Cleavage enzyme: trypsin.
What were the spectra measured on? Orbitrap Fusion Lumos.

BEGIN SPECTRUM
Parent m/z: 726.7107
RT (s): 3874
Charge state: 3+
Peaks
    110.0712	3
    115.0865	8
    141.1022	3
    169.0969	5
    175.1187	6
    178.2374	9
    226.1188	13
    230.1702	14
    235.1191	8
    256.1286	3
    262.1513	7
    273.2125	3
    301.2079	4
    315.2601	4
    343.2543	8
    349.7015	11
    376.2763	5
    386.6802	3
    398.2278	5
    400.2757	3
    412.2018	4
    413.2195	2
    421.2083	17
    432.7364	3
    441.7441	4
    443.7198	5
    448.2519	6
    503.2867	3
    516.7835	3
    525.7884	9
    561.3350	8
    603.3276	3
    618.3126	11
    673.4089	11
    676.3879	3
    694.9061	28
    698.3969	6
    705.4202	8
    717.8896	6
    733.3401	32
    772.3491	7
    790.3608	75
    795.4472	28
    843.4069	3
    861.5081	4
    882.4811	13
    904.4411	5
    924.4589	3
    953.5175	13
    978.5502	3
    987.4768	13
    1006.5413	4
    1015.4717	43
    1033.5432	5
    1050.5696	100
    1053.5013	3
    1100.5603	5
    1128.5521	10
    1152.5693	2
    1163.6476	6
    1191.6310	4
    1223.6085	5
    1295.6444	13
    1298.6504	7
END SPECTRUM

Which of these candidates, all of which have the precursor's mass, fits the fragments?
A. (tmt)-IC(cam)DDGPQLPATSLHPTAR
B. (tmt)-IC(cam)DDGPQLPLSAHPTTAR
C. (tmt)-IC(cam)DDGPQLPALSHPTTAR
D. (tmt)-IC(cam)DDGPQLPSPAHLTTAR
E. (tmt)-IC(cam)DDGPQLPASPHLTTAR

Candidate E, (tmt)-IC(cam)DDGPQLPASPHLTTAR.

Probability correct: 0.99
Interpreted peaks: 110.0712 -> H immonium; 141.1022 -> internal-PA-CO; 169.0969 -> internal-PA; 175.1187 -> y(1); 226.1188 -> internal-PQ; 230.1702 -> whole tag; 235.1191 -> internal-PH; 256.1286 -> internal-PAS; 315.2601 -> a(1); 343.2543 -> b(1); 349.7015 -> y(6) 2+; 398.2278 -> y(7) 2+; 432.7364 -> y(8)-H2O 2+; 441.7441 -> y(8) 2+; 448.2519 -> y(4); 503.2867 -> b(2); 516.7835 -> y(10)-H2O 2+; 525.7884 -> y(10) 2+; 561.3350 -> y(5); 603.3276 -> internal-PASPHL; 618.3126 -> b(3); 698.3969 -> y(6); 733.3401 -> b(4); 772.3491 -> b(5)-H2O; 790.3608 -> b(5); 795.4472 -> y(7); 882.4811 -> y(8); 953.5175 -> y(9); 987.4768 -> a(7); 1015.4717 -> b(7); 1033.5432 -> y(10)-NH3; 1050.5696 -> y(10); 1100.5603 -> a(8); 1128.5521 -> b(8); 1163.6476 -> y(11)